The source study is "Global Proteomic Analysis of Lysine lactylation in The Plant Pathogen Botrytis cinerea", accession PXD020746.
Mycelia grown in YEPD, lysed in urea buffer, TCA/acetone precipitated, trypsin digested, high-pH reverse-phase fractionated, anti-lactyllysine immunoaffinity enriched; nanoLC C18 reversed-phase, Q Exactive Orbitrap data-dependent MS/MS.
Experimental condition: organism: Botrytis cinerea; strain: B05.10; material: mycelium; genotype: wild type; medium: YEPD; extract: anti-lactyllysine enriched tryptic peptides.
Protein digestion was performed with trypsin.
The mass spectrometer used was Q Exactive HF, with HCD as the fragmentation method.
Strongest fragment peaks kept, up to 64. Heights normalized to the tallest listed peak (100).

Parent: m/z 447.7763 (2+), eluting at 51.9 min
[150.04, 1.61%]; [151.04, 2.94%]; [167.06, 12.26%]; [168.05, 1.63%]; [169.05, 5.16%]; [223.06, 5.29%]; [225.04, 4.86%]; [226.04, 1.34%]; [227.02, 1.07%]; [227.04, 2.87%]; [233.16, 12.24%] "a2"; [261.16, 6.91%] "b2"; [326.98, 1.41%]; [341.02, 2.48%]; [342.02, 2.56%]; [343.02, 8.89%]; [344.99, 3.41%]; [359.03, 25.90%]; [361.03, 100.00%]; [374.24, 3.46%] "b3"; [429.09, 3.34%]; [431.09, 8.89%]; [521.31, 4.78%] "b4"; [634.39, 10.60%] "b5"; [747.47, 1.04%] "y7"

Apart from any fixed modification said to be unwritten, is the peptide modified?
Modifications to report: none.

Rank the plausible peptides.
FIIFIGGK, 99%

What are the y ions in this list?
y7.

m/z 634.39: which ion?
The ion at m/z 634.39 is b5, corresponding to the first 5 residues (FIIFI), charge 1+.

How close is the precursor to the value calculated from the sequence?
The calculated m/z equals 447.7760; accordingly, the error equals +0.6 ppm.